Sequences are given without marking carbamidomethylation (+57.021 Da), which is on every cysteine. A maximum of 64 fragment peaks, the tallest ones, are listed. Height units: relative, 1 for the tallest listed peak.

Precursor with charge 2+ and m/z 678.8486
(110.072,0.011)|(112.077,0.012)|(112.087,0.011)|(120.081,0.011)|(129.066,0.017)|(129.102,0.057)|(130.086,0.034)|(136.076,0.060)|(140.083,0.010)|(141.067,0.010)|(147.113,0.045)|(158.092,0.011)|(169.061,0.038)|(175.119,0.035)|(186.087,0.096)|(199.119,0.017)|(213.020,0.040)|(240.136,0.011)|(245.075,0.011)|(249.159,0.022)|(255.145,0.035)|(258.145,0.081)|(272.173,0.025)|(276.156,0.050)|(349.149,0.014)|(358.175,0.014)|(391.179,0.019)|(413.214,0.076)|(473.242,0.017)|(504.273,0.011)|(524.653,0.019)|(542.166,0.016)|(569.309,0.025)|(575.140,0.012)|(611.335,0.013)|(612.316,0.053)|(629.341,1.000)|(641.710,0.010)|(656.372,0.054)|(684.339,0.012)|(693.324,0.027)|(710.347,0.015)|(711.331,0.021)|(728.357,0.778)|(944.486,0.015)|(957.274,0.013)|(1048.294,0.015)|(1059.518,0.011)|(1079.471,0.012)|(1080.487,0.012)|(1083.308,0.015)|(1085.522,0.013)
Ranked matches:
  [+42.0106]-RVDTVDPPYPR - 85%
  other - 15%
PTMs: acetylation on the N-terminus | Molecular formula: C60H93N17O19 | Bond coverage: 6 of 10 | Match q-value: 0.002 | Protein: Vitronectin (VTN, P04004) | Location: 453-463 | Species: Homo sapiens | Residues the ladder does not order: T4-D6, P7-Y9
Labelled peaks:
(110.072,0.011) "unassigned"|(112.077,0.012) "unassigned"|(112.087,0.011) "immonium R-NH3"|(120.081,0.011) "unassigned"|(129.066,0.017) "unassigned"|(129.102,0.057) "unassigned"|(130.086,0.034) "unassigned"|(136.076,0.060) "immonium Y"|(140.083,0.010) "unassigned"|(141.067,0.010) "unassigned"|(147.113,0.045) "unassigned"|(158.092,0.011) "y1-NH3"|(169.061,0.038) "unassigned"|(175.119,0.035) "y1"|(186.087,0.096) "unassigned"|(199.119,0.017) "b1"|(213.020,0.040) "unassigned"|(240.136,0.011) "unassigned"|(245.075,0.011) "unassigned"|(249.159,0.022) "unassigned"|(255.145,0.035) "y2-NH3"|(258.145,0.081) "unassigned"|(272.173,0.025) "y2"|(276.156,0.050) "unassigned"|(349.149,0.014) "unassigned"|(358.175,0.014) "internal PPY"|(391.179,0.019) "unassigned"|(413.214,0.076) "b3"|(473.242,0.017) "unassigned"|(504.273,0.011) "unassigned"|(524.653,0.019) "unassigned"|(542.166,0.016) "unassigned"|(569.309,0.025) "unassigned"|(575.140,0.012) "unassigned"|(611.335,0.013) "unassigned"|(612.316,0.053) "y5-NH3"|(629.341,1.000) "y5"|(641.710,0.010) "unassigned"|(656.372,0.054) "unassigned"|(684.339,0.012) "unassigned"|(693.324,0.027) "unassigned"|(710.347,0.015) "b6-H2O"|(711.331,0.021) "b6-NH3"|(728.357,0.778) "b6"|(944.486,0.015) "y8"|(957.274,0.013) "unassigned"|(1048.294,0.015) "unassigned"|(1059.518,0.011) "y9"|(1079.471,0.012) "unassigned"|(1080.487,0.012) "unassigned"|(1083.308,0.015) "unassigned"|(1085.522,0.013) "b9"

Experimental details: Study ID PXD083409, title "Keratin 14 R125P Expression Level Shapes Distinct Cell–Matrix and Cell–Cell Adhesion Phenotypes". The sample originates from Homo sapiens. Digestion of the proteins employed trypsin. Instrument of acquisition: Q Exactive HF.